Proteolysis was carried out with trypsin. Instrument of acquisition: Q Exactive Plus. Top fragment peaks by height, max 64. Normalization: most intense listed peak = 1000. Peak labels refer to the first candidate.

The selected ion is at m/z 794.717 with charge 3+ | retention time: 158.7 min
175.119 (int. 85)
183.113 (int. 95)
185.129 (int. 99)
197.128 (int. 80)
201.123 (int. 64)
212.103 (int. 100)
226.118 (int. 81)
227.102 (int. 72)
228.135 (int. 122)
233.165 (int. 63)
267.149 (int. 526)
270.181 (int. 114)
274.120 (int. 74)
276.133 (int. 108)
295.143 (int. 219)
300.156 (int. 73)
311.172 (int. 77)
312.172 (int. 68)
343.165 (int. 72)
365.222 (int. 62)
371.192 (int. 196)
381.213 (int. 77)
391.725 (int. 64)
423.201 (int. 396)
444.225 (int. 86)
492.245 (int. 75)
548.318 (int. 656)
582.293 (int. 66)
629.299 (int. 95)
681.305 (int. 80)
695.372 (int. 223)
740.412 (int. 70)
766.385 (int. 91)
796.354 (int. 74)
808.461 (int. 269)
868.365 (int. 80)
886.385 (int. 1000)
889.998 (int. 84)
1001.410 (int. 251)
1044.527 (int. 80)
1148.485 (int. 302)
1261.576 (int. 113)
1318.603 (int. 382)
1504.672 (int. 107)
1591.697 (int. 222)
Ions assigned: 492.25 [y5+] | 629.30 [y6+ +H] | 886.39 [y8+ +PC(cam)] | 1001.41 [y9+ +D] | 1148.49 [y10+ +F] | 1261.58 [y11+ +L] | 1318.60 [y12+ +G] | 1504.67 [y13+ +W] | 1591.70 [y14+ +S] | 796.35 [y14++] | 295.14 [b2+ +FF] | 423.20 [b3+ +Q] | 868.37 [y8-H2O+] | 267.15 [a2+] | 228.14 [int QV] | 270.18 [int VGL] | 274.12 [int SW] | 276.13 [int FQ] | 444.23 [int SWGL]
ID: FFQVGLVSWGLFDPC(cam)HGSSNK
Estimated confidence: 0.99
PTMs: carbamidomethylation on C15 | Molecular formula: C110H156N28O30S | Intensity explained: 59% | Bonds covered: 11 of 20 | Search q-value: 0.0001 | Order not fixed by the main ion series: V4-V7, P14-C15, G17-K21